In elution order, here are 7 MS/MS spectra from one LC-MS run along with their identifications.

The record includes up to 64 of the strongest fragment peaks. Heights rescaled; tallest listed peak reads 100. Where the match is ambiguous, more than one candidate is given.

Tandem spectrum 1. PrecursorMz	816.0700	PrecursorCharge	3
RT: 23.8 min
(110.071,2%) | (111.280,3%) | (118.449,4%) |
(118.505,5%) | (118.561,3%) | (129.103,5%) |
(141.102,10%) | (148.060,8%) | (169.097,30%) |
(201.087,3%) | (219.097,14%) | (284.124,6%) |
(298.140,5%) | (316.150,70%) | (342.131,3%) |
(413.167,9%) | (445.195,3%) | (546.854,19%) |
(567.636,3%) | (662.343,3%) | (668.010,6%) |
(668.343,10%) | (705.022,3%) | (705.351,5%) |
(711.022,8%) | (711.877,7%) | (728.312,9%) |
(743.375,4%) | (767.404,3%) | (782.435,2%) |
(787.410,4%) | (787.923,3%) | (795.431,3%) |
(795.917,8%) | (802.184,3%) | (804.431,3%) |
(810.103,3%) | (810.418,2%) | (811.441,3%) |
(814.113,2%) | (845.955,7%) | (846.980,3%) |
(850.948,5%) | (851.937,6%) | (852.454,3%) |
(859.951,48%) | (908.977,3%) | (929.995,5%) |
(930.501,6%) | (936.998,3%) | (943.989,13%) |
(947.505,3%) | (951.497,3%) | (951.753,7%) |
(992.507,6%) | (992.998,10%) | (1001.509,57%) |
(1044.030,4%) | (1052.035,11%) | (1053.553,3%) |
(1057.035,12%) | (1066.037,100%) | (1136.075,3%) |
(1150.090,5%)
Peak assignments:
| m/z | ion |
|---|---|
| 148.06 | y1 |
| 219.10 | y2 |
| 316.15 | y3 |
| 445.20 | y4 |
| 728.31 | y7 |
| 711.88 | b12++ |
| 795.92 | b14++ |
| 859.95 | b15++ |
| 943.99 | b17++ |
| 1001.51 | b18++ |
| 1066.04 | b19++ |
| 1150.09 | b21++ |
| 201.09 | y2-H2O |
| 298.14 | y3-H2O |
| 787.41 | b14-NH3++ |
| 850.95 | b15-H2O++ |
| 992.51 | b18-H2O++ |
| 993.00 | b18-NH3++ |
| 1057.04 | b19-H2O++ |
| 141.10 | internal PA-CO |
| 169.10 | internal PA |
| 284.12 | internal PAD |
| 342.13 | internal DEP |
| 413.17 | internal PADE |
Ranked matches:
1. EGLEERPQRKAQPAQPADEPAE [90%]
Modifications: none
Chemical formula: C102H164N32O38
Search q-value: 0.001
Protein match: Proteasome subunit alpha type-1 (PSMA1, P25786)

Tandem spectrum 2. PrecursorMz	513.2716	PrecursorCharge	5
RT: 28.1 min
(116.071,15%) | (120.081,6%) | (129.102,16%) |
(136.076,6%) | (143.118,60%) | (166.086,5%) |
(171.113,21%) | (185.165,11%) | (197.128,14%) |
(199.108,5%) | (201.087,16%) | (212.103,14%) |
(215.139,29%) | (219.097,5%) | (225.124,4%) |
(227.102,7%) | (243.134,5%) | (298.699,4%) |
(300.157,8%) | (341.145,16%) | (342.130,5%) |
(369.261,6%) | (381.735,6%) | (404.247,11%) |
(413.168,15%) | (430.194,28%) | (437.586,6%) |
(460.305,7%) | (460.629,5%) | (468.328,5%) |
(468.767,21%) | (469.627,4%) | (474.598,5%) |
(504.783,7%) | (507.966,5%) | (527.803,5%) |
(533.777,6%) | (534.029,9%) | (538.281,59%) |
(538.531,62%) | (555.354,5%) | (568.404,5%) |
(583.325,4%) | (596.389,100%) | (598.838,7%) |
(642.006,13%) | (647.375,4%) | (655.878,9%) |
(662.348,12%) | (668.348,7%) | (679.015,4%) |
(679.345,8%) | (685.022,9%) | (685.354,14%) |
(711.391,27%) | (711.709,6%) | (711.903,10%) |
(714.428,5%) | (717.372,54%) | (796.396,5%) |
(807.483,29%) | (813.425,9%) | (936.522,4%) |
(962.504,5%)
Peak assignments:
| m/z | ion |
|---|---|
| 166.09 | y1 |
| 647.38 | y10++ |
| 962.50 | y15++ |
| 642.01 | y15+++ |
| 685.02 | y16+++ |
| 717.37 | y17+++ |
| 171.11 | b2 |
| 300.16 | b3 |
| 143.12 | a2 |
| 342.13 | internal PED |
| 120.08 | immonium F |
| 685.35 | y16+++ M+1 |
Ranked matches:
1. GLELPEDEEEKKKQEEKKTKF [90%]
Modifications: none
Chemical formula: C112H184N28O40
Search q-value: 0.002
Further peaks fit a co-eluting peptide: VIRVQPNEA [z=2] - y2 219.10, b3 369.26, y4 430.19, b4 468.33, b5 596.39, b7 807.48, y7 813.43, b8 936.52

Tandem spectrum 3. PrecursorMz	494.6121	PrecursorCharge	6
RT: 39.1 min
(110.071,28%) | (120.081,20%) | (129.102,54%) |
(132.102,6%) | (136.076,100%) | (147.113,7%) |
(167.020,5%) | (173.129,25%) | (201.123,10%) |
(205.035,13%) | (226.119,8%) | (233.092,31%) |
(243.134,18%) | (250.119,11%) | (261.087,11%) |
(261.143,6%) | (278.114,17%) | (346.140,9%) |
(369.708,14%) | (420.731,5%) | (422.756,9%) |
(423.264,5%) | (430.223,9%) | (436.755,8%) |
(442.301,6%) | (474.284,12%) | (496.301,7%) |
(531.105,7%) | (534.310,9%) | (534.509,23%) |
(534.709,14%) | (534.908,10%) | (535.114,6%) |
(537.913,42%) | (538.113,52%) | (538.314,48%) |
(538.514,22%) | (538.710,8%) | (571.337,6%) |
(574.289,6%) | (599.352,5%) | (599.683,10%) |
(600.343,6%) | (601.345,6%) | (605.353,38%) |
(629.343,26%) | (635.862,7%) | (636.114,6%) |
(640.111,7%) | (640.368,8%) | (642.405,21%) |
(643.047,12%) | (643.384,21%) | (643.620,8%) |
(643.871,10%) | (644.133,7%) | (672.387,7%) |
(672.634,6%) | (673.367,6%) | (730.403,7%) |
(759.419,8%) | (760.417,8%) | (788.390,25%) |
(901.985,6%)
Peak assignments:
| m/z | ion |
|---|---|
| 147.11 | y1 |
| 642.41 | y5 |
| 571.34 | y9++ |
| 605.35 | y15+++ |
| 643.05 | y16+++ |
| 278.11 | b2 |
| 759.42 | b6 |
| 129.10 | y1-H2O |
| 261.09 | b2-NH3 |
| 250.12 | a2 |
| 496.30 | internal KPRN |
| 120.08 | immonium F |
| 136.08 | immonium Y |
| 643.38 | y16+++ M+1 |
Ranked matches:
1. YNPQKKNYIFLRNAAEELKPRNKK [90%]
Modifications: none
Chemical formula: C134H216N40O36
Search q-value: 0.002
Protein match: mRNA export factor RAE1 (RAE1, P78406)

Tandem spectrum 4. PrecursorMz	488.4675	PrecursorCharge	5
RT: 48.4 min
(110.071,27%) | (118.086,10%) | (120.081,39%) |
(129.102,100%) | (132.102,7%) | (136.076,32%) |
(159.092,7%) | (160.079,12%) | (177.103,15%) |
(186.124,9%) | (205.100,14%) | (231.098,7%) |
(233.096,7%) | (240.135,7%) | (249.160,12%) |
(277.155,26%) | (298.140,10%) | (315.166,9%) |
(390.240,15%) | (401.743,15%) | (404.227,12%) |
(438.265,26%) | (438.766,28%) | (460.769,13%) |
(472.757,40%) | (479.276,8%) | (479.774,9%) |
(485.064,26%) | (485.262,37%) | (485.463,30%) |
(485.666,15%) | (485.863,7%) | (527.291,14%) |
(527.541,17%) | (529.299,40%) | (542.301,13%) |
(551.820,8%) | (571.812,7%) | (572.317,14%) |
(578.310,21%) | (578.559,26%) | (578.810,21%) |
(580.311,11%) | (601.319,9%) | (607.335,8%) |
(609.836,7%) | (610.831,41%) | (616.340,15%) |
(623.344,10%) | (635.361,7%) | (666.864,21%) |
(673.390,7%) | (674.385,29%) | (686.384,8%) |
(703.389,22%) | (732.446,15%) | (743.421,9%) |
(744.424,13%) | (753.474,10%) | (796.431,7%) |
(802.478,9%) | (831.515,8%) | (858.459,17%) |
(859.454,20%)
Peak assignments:
| m/z | ion |
|---|---|
| 472.76 | y7++ |
| 529.30 | y8++ |
| 610.83 | y9++ |
| 703.39 | y11++ |
| 796.43 | y12++ |
| 580.31 | y13+++ |
| 315.17 | b3 |
| 609.84 | b10++ |
| 298.14 | b3-NH3 |
| 601.32 | b10-NH3++ |
| 485.06 | precursor-NH3^5 |
| 110.07 | immonium H |
| 120.08 | immonium F |
| 136.08 | immonium Y |
| 159.09 | immonium W |
| 485.26 | precursor-NH3^5 M+1 |
| 485.46 | precursor-NH3^5 M+2 |
| 485.67 | precursor-NH3^5 M+3 |
Ranked matches:
1. KADEKKFWGKYLYEIARRH [90%]
Modifications: none
Chemical formula: C114H172N32O28
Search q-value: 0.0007
Protein match: Albumin (ALB, P02769)

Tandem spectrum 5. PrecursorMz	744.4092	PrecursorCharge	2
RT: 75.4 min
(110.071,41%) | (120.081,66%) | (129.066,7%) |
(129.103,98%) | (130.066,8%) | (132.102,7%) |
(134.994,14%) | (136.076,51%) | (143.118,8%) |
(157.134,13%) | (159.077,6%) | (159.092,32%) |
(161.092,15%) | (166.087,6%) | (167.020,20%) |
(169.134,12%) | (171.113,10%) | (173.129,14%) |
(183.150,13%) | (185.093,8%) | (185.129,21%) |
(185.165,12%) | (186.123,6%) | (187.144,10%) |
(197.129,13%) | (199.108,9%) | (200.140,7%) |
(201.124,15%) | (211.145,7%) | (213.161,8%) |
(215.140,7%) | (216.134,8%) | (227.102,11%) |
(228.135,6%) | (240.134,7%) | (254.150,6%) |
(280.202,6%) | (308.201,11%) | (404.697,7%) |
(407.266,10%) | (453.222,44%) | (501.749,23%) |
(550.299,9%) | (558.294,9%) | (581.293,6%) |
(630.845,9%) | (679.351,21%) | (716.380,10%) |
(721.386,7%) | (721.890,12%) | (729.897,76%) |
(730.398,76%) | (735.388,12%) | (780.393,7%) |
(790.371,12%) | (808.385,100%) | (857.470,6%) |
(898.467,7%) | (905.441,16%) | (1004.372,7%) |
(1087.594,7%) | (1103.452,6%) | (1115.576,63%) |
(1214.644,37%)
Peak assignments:
| m/z | ion |
|---|---|
| 161.09 | y2 |
| 550.30 | b5 |
| 808.39 | b7 |
| 404.70 | b7++ |
| 905.44 | b8 |
| 453.22 | b8++ |
| 501.75 | b9++ |
| 1115.58 | b10 |
| 558.29 | b10++ |
| 1214.64 | b11 |
| 790.37 | b7-H2O |
| 780.39 | a7 |
| 407.27 | internal PPLV |
| 110.07 | immonium H |
Ranked matches:
1. HGIELEEPPLVLAA [99%]
Modifications: none
Chemical formula: C68H110N16O21
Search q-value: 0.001
Protein match: Proteasome subunit beta type-9 (PSMB9, P28065)

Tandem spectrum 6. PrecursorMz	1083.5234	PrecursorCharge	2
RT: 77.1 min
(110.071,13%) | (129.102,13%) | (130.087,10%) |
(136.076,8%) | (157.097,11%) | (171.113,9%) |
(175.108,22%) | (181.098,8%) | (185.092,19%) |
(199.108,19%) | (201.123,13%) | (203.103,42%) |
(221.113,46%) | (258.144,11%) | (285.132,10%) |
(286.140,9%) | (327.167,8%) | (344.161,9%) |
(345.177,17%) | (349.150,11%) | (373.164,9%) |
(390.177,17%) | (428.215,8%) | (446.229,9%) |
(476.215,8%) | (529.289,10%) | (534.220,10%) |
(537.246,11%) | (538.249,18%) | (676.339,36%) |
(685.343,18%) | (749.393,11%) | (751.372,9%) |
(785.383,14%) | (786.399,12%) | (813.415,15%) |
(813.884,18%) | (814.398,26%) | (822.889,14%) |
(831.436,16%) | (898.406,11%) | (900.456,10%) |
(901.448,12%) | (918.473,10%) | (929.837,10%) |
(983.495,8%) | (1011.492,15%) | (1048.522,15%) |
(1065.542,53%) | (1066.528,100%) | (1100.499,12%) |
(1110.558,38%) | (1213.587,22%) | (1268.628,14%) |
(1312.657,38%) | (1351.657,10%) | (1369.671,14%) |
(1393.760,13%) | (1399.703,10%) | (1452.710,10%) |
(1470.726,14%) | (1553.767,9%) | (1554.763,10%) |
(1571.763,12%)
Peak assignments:
| m/z | ion |
|---|---|
| 221.11 | y2 |
| 203.10 | b2 |
| 1100.50 | b10 |
| 1213.59 | b11 |
| 1312.66 | b12 |
| 1399.70 | b13 |
| 1470.73 | b14 |
| 1571.76 | b15 |
| 786.40 | b15++ |
| 446.23 | y5-H2O |
| 1048.52 | y11-H2O |
| 185.09 | b2-H2O |
| 1452.71 | b14-H2O |
| 1553.77 | b15-H2O |
| 1554.76 | b15-NH3 |
| 175.11 | a2 |
| 258.14 | internal VSA |
| 286.14 | internal GDL |
| 345.18 | internal SGVT |
| 534.22 | internal PTYGD |
| 110.07 | immonium H |
| 136.08 | immonium Y |
Ranked matches:
1. TTPTYGDLNHLVSATMSGVTT [90%]
Modifications: none
Chemical formula: C92H148N24O34S
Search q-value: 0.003

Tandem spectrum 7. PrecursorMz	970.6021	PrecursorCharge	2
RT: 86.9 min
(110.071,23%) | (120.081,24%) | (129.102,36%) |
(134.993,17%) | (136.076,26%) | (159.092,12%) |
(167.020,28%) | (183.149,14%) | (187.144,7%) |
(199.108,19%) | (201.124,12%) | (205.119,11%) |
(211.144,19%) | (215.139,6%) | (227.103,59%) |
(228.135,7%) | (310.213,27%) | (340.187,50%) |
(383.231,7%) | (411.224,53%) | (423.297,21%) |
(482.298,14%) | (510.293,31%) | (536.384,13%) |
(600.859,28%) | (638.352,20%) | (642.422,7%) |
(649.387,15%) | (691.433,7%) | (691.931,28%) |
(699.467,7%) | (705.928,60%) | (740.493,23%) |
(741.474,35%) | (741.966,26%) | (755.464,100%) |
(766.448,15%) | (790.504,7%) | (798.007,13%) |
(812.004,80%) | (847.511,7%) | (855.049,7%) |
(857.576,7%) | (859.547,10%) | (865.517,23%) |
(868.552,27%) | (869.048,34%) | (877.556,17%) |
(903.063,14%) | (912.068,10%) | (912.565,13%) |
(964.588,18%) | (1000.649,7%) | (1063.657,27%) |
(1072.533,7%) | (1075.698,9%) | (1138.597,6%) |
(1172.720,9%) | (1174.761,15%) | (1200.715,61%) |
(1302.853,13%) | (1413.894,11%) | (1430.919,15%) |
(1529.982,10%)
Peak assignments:
| m/z | ion |
|---|---|
| 205.12 | y2 |
| 740.49 | y7 |
| 877.56 | y8 |
| 1075.70 | y10 |
| 1174.76 | y11 |
| 1302.85 | y12 |
| 1430.92 | y13 |
| 1529.98 | y14 |
| 227.10 | b2 |
| 340.19 | b3 |
| 411.22 | b4 |
| 510.29 | b5 |
| 638.35 | b6 |
| 766.45 | b7 |
| 865.52 | b8 |
| 964.59 | b9 |
| 1063.66 | b10 |
| 1200.72 | b11 |
| 600.86 | b11++ |
| 649.39 | b12++ |
| 705.93 | b13++ |
| 755.46 | b14++ |
| 812.00 | b15++ |
| 868.55 | b16++ |
| 912.07 | b17++ |
| 859.55 | y8-H2O |
| 1413.89 | y13-NH3 |
| 847.51 | b8-H2O |
| 903.06 | b17-H2O++ |
| 199.11 | a2 |
| 383.23 | a4 |
| 482.30 | a5 |
| 1172.72 | a11 |
| 183.15 | internal PL-CO |
| 201.12 | internal LS |
| 211.14 | internal PL |
| 228.14 | internal VQ |
| 310.21 | internal PLV |
| 423.30 | internal PLVL |
| 536.38 | internal PLVLL |
| 110.07 | immonium H |
| 869.05 | b16++ M+1 |
| 912.57 | b17++ M+1 |
Ranked matches:
1. PELAVQKVVVHPLVLLSV [99%]
Modifications: none
Chemical formula: C92H158N22O23
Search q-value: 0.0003
Protein match: 26S proteasome non-ATPase regulatory subunit 7 (PSMD7, P51665)

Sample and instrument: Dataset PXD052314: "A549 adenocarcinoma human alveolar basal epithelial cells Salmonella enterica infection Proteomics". Organisms in this study: Escherichia coli and Homo sapiens. The analysis was done without digesting the sample with a protease. How were the spectra acquired? On Orbitrap Exploris 480, using HCD.